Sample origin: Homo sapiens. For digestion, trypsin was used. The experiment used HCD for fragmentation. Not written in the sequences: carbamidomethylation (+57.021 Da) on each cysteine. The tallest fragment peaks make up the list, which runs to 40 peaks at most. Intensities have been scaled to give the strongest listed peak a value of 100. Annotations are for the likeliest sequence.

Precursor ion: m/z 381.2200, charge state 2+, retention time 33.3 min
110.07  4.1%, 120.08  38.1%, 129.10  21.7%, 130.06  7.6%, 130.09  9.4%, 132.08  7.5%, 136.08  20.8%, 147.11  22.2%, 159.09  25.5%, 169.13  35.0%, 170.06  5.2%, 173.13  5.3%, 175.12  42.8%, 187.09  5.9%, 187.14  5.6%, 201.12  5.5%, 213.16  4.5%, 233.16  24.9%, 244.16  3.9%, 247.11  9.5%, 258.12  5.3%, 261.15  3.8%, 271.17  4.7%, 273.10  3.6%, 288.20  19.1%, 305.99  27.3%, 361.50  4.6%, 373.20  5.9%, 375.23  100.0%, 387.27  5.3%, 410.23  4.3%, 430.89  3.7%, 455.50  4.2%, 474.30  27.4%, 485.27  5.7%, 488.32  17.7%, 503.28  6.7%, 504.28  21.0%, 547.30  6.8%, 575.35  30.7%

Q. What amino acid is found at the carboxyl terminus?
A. It is arginine (R).

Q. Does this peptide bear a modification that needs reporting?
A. No.

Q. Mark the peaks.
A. 175.12 y(1), 575.35 y(5), 474.30 y(4), 159.09 Imm-W, 288.20 y(2), 387.27 y(3), 271.17 y(2)-NH3

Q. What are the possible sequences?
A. WTSVIR
Certainty: 99%

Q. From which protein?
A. Platelet-activating factor acetylhydrolase IB subunit beta (PAFAH1B1, P43034), residues 55 to 60.

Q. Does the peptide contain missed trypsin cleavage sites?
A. No missed cleavages.

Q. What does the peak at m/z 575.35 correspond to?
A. It is y(5) at m/z 575.35: the last 5 residues (TSVIR), charge 1+.

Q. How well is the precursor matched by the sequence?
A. The expected m/z is 381.2189, making the error +3.0 ppm.